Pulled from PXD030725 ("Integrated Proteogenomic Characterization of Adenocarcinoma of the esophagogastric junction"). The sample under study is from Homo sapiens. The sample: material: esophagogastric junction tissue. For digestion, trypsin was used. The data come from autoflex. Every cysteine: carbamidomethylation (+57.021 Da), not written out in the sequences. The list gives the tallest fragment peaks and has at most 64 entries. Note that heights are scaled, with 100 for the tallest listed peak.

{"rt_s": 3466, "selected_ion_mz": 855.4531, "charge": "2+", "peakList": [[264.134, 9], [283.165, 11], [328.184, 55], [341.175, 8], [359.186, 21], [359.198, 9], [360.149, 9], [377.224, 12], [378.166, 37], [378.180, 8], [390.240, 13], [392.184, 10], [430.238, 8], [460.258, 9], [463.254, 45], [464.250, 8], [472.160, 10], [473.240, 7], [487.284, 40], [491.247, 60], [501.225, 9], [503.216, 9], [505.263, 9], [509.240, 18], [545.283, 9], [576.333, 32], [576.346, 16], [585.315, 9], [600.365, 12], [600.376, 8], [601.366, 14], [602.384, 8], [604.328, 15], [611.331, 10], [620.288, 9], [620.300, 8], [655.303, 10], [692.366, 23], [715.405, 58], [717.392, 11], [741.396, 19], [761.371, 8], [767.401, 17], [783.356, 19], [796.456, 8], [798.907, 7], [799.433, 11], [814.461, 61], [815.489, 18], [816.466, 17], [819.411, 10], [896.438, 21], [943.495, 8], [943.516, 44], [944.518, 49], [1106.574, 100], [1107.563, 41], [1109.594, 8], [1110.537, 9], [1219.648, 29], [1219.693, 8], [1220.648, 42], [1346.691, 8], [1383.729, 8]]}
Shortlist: {"IDVYLYEVDIKPDK": "99%"}
Elemental formula: C80H124N16O25
Calculated monoisotopic mass: 1708.8924 Da
Error: -0.4 ppm
Matched intensity: 64%
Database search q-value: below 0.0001
Protein: Protein argonaute-3 (AGO3, Q9H9G7)
Position in protein: 44-57
Peak assignments: 328.184 -> b3+, 341.175 -> y3-H2O+, 359.198 -> y3+, 378.166 -> int DVY, 463.254 -> y8-H2O++, 473.240 -> b4-H2O+, 487.284 -> y4+, 491.247 -> b4+, 505.263 -> int LYEV, 545.283 -> y9-NH3++, 576.333 -> a5+, 600.376 -> y5+, 604.328 -> b5+, 715.405 -> y6+, 741.396 -> y12++, 767.401 -> b6+, 796.456 -> y7-H2O+, 798.907 -> y13++, 814.461 -> y7+, 896.438 -> b7+, 943.516 -> y8+, 944.518 -> y8+ 13C, 1106.574 -> y9+, 1110.537 -> b9+, 1219.648 -> y10+, 1220.648 -> y10+ 13C